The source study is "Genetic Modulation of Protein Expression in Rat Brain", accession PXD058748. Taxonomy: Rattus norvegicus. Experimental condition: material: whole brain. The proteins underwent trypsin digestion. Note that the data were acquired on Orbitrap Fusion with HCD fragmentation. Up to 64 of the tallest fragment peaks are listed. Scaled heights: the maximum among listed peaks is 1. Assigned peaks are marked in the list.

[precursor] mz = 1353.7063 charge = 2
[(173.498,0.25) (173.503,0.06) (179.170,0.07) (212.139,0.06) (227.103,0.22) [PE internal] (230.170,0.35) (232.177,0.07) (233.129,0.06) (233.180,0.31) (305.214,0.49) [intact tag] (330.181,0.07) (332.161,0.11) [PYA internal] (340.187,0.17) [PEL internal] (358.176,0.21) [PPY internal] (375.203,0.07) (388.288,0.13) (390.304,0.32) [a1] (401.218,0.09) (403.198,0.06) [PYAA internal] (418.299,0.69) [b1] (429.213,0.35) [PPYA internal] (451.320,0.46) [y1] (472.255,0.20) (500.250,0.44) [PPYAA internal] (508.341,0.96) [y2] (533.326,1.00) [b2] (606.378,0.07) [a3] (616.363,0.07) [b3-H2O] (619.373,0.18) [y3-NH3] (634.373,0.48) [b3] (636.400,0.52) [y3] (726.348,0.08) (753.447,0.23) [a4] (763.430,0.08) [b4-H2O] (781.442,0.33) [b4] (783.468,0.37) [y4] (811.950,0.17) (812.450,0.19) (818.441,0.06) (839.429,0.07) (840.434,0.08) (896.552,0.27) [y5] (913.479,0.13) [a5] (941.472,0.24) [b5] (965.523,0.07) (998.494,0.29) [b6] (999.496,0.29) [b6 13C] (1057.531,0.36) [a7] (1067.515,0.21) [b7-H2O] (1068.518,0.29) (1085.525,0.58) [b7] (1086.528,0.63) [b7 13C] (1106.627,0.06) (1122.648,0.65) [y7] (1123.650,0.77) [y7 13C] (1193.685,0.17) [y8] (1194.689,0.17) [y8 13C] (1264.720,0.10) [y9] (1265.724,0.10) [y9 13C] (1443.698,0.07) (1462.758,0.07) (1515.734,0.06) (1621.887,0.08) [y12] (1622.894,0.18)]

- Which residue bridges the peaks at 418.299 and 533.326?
  Gap: 115.027 | Match: aspartate (D) | Residue mass: 115.027

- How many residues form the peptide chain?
  The peptide has 19 residues.

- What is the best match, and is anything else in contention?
  (+304.21)-LDTFC(+57.02)GSPPYAAPELFQGK(+304.21)
Assignment confidence: high

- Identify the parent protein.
  Serine/threonine-protein kinase MARK1 (Mark1, O08678), residues 213 to 231 (shared; other genes: 3).

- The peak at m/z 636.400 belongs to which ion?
  m/z 636.400, ion y3, the last 3 residues (QGK), charge 1+.